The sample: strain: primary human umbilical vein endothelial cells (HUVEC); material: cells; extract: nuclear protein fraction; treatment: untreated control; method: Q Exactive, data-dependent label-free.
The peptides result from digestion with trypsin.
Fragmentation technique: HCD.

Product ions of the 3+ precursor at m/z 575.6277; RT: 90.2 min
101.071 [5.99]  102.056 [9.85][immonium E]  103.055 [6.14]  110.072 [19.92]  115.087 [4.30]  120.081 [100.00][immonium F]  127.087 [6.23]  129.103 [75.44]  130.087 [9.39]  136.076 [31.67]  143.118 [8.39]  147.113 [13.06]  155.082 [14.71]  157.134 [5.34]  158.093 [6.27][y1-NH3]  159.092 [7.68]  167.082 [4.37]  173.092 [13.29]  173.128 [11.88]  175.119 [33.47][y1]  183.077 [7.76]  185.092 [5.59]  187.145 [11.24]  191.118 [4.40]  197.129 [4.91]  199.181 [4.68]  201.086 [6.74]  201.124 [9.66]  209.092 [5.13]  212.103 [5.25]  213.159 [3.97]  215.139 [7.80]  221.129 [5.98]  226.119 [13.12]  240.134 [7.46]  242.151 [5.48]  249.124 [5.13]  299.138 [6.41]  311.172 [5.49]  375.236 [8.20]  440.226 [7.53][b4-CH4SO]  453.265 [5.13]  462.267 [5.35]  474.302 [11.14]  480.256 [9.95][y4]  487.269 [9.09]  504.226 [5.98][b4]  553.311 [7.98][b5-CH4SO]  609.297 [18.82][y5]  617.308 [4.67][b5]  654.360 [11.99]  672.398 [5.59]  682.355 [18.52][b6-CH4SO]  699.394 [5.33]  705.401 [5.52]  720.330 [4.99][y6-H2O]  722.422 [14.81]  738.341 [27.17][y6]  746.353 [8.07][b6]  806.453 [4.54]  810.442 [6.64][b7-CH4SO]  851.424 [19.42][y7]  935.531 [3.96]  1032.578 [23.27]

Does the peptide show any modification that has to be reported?
Yes. On the peptide: oxidation on M2.

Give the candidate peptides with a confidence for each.
RM(ox)AELEKLEEAFSR
How sure: 99%